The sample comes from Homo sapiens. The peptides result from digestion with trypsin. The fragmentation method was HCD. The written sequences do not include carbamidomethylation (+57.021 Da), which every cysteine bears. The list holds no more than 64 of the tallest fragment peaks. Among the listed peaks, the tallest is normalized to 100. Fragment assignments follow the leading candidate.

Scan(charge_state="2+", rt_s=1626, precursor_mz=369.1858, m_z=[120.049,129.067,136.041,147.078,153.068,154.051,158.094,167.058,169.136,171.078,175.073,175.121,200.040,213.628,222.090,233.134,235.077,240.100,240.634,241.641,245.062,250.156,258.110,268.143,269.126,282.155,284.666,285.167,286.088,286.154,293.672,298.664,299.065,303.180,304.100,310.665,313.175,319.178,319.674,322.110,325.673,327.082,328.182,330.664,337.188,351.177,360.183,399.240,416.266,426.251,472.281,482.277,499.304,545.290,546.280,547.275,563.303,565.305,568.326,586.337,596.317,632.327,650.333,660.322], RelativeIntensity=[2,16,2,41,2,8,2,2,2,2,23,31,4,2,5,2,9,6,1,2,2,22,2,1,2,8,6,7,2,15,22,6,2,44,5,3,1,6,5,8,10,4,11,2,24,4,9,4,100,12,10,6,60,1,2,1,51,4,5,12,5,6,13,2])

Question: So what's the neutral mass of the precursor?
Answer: 736.357 Da. Working: subtract the proton mass 1.00728 from the m/z, then multiply by 2.

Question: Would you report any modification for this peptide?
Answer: Yes; oxidation on M3.

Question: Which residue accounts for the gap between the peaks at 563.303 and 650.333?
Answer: Taking the difference yields 87.030, in agreement with serine (S), residue mass 87.032.

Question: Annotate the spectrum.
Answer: 175.121 y_1, 303.180 y_2, 416.266 y_3, 563.303 y_4, 282.155 y_4²⁺, 650.333 y_5, 325.673 y_5²⁺, 175.073 b_2, 322.110 b_3, 158.094 y_1-NH3, 286.154 y_2-NH3, 399.240 y_3-NH3, 499.304 y_4-CH4SO, 545.290 y_4-H2O, 546.280 y_4-NH3, 250.156 y_4-CH4SO²⁺, 586.337 y_5-CH4SO, 632.327 y_5-H2O, 293.672 y_5-CH4SO²⁺, 258.110 b_3-CH4SO, 304.100 b_3-H2O, 147.078 a_2, 337.188 precursor-CH4SO²⁺, 360.183 precursor-H2O²⁺, 235.077 int(SM(ox))

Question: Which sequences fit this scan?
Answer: SSM(ox)IQR
Certainty: high, 90%
Lower-ranked matches: SSM(ox)LQR - very low, 10%
Leucine and isoleucine cannot be told apart here.